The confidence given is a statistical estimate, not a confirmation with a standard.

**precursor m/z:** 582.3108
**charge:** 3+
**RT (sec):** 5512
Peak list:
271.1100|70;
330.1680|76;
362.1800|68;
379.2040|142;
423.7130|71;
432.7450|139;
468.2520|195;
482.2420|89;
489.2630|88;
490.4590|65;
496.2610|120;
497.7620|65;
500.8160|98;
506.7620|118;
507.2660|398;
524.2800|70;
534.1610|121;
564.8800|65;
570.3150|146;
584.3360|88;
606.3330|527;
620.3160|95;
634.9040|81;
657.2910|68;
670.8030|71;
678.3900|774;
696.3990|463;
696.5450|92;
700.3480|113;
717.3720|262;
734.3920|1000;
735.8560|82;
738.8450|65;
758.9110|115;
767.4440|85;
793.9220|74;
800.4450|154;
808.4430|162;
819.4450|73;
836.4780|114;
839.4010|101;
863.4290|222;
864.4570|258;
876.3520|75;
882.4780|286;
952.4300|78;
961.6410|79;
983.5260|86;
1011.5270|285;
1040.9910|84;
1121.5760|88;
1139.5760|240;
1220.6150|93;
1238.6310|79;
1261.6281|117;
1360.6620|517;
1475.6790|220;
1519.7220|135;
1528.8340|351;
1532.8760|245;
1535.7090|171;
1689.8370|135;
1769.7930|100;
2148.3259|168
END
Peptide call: ESLRPLWEQVQGFR
Match probability: 99%
Modified residues: none
Formula: C79H121N23O22
Precursor error: +2.8 ppm
Intensity explained: 56%
Species: Homo sapiens
Neutral mass: 1743.911 Da
Stretches of unproven order: R4-L6, G12-R14
Explained peaks: 330.17 (b3), 362.18 (y3-NH3), 379.20 (y3), 423.71 (y7-NH3++), 432.75 (b7-H2O++), 468.25 (b4-H2O), 507.27 (y4), 606.33 (y5), 678.39 (b6-H2O), 696.40 (b6), 717.37 (y6-NH3), 734.39 (y6), 808.44 (y13++), 863.43 (y7), 864.46 (b7-H2O), 882.48 (b7), 983.53 (a8), 1011.53 (b8), 1121.58 (b9-H2O), 1139.58 (b9), 1238.63 (b10), 1528.83 (y12)

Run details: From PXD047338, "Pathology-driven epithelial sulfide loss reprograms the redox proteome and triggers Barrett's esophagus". Source organism: Homo sapiens. Experimental condition: material: esophageal biopsy. The digestion used trypsin. Spectra were acquired on timsTOF Pro 2.